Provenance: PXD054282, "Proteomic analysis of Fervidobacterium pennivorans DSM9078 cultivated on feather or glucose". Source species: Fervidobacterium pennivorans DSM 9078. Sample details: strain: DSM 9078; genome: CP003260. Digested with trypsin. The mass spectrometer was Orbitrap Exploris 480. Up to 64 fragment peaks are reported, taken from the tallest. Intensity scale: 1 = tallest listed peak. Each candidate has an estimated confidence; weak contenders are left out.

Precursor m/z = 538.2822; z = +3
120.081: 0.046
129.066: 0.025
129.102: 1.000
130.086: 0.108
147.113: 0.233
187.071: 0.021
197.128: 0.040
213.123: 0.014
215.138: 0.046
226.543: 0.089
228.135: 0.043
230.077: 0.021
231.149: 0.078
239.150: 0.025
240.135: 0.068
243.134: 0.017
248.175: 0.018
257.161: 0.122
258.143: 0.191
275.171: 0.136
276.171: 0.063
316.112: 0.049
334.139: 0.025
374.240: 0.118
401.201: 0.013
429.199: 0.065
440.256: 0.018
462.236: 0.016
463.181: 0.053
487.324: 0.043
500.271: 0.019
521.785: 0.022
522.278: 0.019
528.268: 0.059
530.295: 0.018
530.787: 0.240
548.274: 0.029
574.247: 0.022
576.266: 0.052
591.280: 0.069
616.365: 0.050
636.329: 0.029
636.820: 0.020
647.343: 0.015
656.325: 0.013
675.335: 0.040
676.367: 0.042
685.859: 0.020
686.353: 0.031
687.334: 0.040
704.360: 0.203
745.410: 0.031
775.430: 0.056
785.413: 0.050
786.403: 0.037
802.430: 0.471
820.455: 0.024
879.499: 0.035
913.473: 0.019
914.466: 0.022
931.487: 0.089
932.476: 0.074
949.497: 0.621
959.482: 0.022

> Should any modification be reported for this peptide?
No.

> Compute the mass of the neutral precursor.
A neutral mass of 1611.825 Da follows from (m/z − 1.00728) × 3.

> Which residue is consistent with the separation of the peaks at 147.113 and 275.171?
Gap: 128.058 | Match: glutamine (Q) | Residue mass: 128.059

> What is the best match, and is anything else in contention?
{"EIVDNYPHKIEQK": "99%"}

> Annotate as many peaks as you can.
129.102 -> y1-H2O, 130.086 -> y1-NH3, 147.113 -> y1, 215.138 -> a2, 243.134 -> b2, 257.161 -> y2-H2O, 258.143 -> y2-NH3, 275.171 -> y2, 440.256 -> y7++, 500.271 -> y4-NH3, 521.785 -> y8++, 636.329 -> y10++, 685.859 -> y11++, 879.499 -> y7